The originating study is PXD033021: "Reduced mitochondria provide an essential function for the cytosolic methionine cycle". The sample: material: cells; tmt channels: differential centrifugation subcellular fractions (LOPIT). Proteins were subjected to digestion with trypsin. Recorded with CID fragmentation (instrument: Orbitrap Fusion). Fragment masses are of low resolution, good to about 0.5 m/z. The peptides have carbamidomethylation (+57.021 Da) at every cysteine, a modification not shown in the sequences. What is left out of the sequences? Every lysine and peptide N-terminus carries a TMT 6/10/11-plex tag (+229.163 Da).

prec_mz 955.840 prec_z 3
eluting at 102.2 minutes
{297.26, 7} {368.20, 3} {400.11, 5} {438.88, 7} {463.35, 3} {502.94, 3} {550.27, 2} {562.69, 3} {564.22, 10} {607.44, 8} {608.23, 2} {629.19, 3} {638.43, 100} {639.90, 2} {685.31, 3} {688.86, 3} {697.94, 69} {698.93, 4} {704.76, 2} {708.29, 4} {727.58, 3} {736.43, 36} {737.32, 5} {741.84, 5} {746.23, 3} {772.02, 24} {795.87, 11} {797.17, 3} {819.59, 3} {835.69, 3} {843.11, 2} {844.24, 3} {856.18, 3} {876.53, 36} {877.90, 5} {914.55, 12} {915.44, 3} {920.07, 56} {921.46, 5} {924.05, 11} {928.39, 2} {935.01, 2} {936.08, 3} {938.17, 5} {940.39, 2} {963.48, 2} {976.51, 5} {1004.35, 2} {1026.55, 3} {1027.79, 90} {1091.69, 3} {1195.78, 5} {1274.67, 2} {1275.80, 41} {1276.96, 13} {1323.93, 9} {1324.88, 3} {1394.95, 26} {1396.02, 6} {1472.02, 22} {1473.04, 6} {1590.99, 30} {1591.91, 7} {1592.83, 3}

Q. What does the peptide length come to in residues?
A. Peptide length = 24 residues.

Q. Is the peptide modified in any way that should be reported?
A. No modifications to list.

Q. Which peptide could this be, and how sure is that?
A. EYYSAALPAQAPVPSSQPATGSSK
How sure: 99%
Competing matches: nothing close

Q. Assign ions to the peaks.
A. y11^2 (638.43); b7 (1027.79); b11^2 (697.94); y17^2 (920.07); y11 (1275.80); y13^2 (736.43); y7 (876.53); b13 (1590.99); b11 (1394.95); y14^2 (772.02); y13 (1472.02); y11 13C (1276.96); b6 (914.55); b13^2 (795.87); b10 (1323.93); y4 (607.44); b13 13C (1591.91); y7^2 (438.88); y13 13C (1473.04); b11 13C (1396.02); b9 (1195.78); y8^2 (502.94); y9 (1091.69); b3 (685.31); b6 13C (915.44); b10 13C (1324.88); y2 (463.35)